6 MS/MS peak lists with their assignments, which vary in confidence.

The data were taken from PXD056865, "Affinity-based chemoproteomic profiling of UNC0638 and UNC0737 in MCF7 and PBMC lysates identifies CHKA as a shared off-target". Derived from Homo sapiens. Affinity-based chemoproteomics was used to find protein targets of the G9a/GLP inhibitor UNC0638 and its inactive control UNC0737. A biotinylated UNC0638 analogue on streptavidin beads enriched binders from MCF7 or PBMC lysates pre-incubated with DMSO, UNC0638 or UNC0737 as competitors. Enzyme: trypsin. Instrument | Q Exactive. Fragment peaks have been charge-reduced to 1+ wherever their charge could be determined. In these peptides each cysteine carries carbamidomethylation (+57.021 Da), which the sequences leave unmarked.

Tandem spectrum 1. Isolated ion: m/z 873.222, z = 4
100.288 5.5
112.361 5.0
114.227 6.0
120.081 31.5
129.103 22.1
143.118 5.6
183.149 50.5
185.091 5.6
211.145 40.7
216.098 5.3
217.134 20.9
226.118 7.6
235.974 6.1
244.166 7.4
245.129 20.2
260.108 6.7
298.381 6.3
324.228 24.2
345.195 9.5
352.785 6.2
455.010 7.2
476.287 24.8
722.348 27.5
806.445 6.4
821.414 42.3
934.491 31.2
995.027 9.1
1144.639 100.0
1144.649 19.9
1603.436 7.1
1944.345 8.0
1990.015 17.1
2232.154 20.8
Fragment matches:
mz,ion
244.166,y(2) +PK
722.348,y(6)
821.414,y(7) +V
934.491,y(8) +L
1144.639,y(10) +PI
476.287,b(4)
995.027,b(18)(2+)
129.103,y(1)-18
345.195,b(3)-18
183.149,int LP-28
211.145,int LP
217.134,int PF-28
226.118,int PQ
245.129,int PF
324.228,int IPI
120.081,Imm-F
Peptide matches:
1. KAYLPQELLGKEGFDALDPFIPILVSNYNPK	low, 60%
2. anything else	low, 40%

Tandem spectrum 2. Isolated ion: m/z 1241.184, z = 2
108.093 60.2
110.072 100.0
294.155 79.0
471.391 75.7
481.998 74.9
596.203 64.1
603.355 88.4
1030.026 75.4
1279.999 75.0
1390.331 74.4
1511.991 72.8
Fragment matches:
mz,ion
603.355,y(5)
110.072,Imm-H
Peptide matches:
1. FFTLTVTSLHLVFQMLVIFPQ	low, 60%
2. anything else	low, 40%

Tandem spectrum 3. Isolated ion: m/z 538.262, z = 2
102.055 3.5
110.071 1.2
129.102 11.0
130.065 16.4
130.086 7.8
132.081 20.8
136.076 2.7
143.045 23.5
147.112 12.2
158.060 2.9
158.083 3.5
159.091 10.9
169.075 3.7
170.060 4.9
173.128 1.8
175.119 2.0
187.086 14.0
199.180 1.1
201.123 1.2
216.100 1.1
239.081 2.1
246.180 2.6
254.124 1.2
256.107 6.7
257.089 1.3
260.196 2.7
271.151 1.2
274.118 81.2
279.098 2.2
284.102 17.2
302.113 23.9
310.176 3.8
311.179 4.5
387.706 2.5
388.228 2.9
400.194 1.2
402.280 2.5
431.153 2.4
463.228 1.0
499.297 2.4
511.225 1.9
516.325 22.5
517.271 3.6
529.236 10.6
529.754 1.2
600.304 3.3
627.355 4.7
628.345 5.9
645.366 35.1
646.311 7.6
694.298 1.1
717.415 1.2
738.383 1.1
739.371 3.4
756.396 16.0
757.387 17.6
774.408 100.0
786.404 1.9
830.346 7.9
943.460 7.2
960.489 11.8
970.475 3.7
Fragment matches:
mz,ion
147.112,y(1) +K
246.180,y(2) +V
402.280,y(3) +R
516.325,y(4) +N
645.366,y(5) +E
774.408,y(6) +E
387.706,y(6)(2+)
960.489,y(7) +W
302.113,b(2) +DW
431.153,b(3) +E
830.346,b(6) +ENR
129.102,y(1)-18
130.086,y(1)-17
499.297,y(4)-17
627.355,y(5)-18
628.345,y(5)-17
756.396,y(6)-18
757.387,y(6)-17
943.460,y(7)-17
284.102,b(2)-18
274.118,a(2)
529.754,prec-17(2+)
271.151,int NR
400.194,int ENR
529.236,int EENR
102.055,Imm-E
159.091,Imm-W
Peptide matches:
1. DWEENRVK	very high, 99%
Formula: C46H70N14O16
Intensity explained: 73%

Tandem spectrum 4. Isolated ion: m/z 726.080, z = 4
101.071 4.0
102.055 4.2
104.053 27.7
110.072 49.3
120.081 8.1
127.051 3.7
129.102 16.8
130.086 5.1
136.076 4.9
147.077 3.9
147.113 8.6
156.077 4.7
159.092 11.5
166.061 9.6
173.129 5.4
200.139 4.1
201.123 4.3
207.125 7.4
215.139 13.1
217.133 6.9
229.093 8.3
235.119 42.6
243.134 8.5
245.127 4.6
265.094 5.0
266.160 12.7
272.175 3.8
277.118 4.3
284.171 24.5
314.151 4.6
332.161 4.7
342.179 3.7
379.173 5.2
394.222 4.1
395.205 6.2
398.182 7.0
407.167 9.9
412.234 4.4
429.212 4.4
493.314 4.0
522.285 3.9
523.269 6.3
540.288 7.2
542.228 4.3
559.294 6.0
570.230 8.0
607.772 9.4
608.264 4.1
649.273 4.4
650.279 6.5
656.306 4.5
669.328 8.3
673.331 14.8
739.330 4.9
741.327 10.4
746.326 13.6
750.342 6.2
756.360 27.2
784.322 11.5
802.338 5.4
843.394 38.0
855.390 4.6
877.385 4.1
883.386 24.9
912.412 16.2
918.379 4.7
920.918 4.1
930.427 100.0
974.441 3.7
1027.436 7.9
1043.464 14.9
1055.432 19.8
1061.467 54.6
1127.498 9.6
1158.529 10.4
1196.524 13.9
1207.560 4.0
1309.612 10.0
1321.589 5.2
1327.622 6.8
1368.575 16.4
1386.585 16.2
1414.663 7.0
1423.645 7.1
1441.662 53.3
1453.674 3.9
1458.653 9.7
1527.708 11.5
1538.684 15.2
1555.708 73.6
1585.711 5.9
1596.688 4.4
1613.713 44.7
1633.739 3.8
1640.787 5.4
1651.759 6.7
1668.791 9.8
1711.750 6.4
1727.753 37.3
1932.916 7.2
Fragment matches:
mz,ion
147.113,y(1) +K
284.171,y(2) +H
412.234,y(3) +Q
540.288,y(4) +Q
669.328,y(5) +E
756.360,y(6) +S
843.394,y(7) +S
930.427,y(8) +S
1061.467,y(9) +M
407.167,b(4)
570.230,b(5) +Y
918.379,b(8) +SFN
1055.432,b(9) +H
650.279,b(11)(2+) +PF
1386.585,b(12) +S
750.342,b(13)(2+) +I
1613.713,b(14) +N
1727.753,b(15) +N
920.918,b(16)(2+) +L
129.102,y(1)-18
130.086,y(1)-17
266.160,y(2)-18
394.222,y(3)-18
395.205,y(3)-17
739.330,y(6)-17
912.412,y(8)-18
1043.464,y(9)-18
1368.575,b(12)-18
741.327,b(13)-18(2+)
1596.688,b(14)-17
379.173,a(4)
1027.436,a(9)
1585.711,a(14)
173.129,int SI-28
201.123,int SI
207.125,int PH-28
217.133,int PF-28
229.093,int NN
235.119,int PH
245.127,int PF
314.151,int PFS-18
332.161,int PFS
342.179,int INN
398.182,int PHY
429.212,int SINN
673.331,int PFSINN
746.326,int PHYSFN
101.071,Imm-Q
102.055,Imm-E
104.053,Imm-M
110.072,Imm-H
120.081,Imm-F
136.076,Imm-Y
Peptide matches:
1. GDPHYSFNHPFSINNLMSSSEQQHK	very high, 99%
Formula: C126H181N37O41S
Intensity explained: 64%

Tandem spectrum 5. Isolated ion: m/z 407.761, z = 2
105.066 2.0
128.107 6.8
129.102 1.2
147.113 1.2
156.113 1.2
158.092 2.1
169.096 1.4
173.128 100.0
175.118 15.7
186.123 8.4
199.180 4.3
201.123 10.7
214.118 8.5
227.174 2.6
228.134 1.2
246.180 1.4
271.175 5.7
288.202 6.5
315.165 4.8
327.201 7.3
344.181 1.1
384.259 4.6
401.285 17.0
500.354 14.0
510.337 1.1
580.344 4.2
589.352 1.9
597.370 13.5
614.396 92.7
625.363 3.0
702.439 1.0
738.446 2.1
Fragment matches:
mz,ion
175.118,y(1) +R
288.202,y(2) +I
401.285,y(3) +L
500.354,y(4) +V
614.396,y(5) +N
201.123,b(2) +SI
315.165,b(3) +N
158.092,y(1)-17
271.175,y(2)-17
384.259,y(3)-17
597.370,y(5)-17
173.128,a(2)
186.123,int NV-28
199.180,int LI-28
214.118,int NV
227.174,int LI
228.134,int IN
327.201,int INV
Peptide matches:
1. SINVLIR	very high, 99%
Formula: C36H67N11O10
Intensity explained: 92%

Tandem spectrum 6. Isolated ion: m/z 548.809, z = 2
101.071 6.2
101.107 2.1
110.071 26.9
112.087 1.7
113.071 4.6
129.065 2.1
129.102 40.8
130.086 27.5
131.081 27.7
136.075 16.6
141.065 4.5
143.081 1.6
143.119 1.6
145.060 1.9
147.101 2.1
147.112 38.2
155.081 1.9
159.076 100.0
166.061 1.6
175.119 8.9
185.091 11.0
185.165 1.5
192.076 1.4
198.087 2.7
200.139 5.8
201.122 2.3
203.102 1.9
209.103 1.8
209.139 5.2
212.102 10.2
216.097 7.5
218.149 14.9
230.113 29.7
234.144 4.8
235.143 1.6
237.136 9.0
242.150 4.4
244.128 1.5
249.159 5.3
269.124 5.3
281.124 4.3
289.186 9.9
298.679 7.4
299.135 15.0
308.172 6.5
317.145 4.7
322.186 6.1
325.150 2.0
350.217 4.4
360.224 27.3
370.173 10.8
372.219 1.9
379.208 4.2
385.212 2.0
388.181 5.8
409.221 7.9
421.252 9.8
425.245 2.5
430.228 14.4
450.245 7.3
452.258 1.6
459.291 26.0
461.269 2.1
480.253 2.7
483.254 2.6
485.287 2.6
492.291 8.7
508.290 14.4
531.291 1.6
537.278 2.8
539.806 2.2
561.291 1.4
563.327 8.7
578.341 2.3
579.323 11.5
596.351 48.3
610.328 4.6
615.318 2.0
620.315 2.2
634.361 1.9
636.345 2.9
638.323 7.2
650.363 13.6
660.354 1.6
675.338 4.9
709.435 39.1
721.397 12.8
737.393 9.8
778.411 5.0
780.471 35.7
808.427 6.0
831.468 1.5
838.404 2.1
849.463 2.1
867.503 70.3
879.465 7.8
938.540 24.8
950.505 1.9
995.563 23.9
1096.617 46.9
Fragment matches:
mz,ion
147.112,y(1) +K
218.149,y(2) +A
289.186,y(3) +A
360.224,y(4) +A
459.291,y(5) +V
596.351,y(6) +H
298.679,y(6)(2+)
709.435,y(7) +L
780.471,y(8) +A
867.503,y(9) +S
938.540,y(10) +A
995.563,y(11) +G
159.076,b(2) +TG
230.113,b(3) +A
317.145,b(4) +S
388.181,b(5) +A
638.323,b(7) +LH
737.393,b(8) +V
808.427,b(9) +A
879.465,b(10) +A
950.505,b(11) +A
129.102,y(1)-18
130.086,y(1)-17
200.139,y(2)-18
201.122,y(2)-17
579.323,y(6)-17
425.245,y(9)-18(2+)
141.065,b(2)-18
212.102,b(3)-18
299.135,b(4)-18
370.173,b(5)-18
483.254,b(6)-18
620.315,b(7)-18
131.081,a(2)
610.328,a(7)
539.806,prec-18(2+)
101.071,int GA-28
129.065,int GA
143.081,int AA
198.087,int GAS-18
209.139,int HV-28
216.097,int GAS
237.136,int HV
242.150,int VAA
308.172,int HVA
322.186,int ALH
350.217,int LHV
379.208,int HVAA
409.221,int SALH
421.252,int ALHV
101.107,Imm-K
110.071,Imm-H
Peptide matches:
1. TGASALHVAAAK	very high, 99%
Formula: C47H81N15O15
Intensity explained: 76%